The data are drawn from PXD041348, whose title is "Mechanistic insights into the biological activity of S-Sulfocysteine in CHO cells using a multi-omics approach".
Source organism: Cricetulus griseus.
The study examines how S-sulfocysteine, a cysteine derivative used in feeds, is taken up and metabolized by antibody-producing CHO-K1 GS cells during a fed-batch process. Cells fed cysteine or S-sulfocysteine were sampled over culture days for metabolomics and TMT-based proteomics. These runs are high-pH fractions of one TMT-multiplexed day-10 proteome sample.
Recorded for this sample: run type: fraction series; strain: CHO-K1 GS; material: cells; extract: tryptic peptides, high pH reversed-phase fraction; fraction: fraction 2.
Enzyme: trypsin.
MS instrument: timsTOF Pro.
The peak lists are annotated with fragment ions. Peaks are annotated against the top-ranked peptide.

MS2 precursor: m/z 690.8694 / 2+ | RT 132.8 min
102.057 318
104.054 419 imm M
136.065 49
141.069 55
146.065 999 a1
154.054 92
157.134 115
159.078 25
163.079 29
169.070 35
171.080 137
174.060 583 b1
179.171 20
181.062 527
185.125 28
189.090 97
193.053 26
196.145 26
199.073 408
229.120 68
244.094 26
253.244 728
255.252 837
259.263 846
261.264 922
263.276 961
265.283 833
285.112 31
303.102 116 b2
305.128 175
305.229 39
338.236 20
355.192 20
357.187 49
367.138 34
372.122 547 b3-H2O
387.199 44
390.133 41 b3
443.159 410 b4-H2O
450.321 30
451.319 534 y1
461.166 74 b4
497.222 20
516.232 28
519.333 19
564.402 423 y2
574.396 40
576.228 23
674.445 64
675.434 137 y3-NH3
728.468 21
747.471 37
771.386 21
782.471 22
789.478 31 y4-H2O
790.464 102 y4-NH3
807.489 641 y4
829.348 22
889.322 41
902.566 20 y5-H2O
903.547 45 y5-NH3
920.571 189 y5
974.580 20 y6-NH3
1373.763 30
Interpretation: [+42.0106]-MESALDQLK[+304.2071] (almost certain, 99%)
Modifications: acetylation on the N-terminus and a TMTpro tag on K9 | Chemical formula: C53[13C]7H102N12[15N]2O20S | Precursor error: -3.5 ppm | Bond coverage: 7 of 8 | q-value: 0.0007 | Neutral mass: 1379.724 Da | Order not shown by the fragments: D6-Q7